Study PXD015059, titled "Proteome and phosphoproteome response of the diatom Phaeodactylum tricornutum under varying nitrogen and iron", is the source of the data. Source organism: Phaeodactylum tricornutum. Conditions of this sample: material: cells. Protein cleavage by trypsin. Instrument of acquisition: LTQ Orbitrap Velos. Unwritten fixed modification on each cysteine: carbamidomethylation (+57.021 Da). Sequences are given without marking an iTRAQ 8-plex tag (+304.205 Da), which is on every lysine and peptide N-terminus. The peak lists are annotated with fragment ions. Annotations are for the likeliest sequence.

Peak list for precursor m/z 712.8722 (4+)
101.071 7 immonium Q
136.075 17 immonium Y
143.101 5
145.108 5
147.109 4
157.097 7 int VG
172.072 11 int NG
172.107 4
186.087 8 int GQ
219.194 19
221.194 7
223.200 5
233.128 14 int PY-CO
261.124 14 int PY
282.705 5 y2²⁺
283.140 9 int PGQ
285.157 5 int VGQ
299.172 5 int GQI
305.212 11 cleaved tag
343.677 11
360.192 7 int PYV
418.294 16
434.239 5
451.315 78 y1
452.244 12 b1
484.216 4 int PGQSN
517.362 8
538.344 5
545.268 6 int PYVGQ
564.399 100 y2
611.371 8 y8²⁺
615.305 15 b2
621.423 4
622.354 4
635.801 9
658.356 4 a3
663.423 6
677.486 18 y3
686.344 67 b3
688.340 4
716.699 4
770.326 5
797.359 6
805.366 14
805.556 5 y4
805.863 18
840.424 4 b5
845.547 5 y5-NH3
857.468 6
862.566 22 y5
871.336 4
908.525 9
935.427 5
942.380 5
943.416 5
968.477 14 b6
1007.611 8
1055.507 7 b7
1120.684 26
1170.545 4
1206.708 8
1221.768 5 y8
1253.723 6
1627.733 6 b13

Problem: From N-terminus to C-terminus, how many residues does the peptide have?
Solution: The peptide has 21 residues.

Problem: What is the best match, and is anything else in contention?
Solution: M(ox)YAPGQSNTNGDAPYVGQILK
Match confidence: near certain, 99%

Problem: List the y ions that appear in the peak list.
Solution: y1, y2, y3, y4, y5 and y8.

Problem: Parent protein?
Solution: Phospholipid scramblase (PLS1, B7GC30), residues 185 to 205.

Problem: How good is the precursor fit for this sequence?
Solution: A theoretical m/z of 712.8744 puts the error at -3.1 ppm.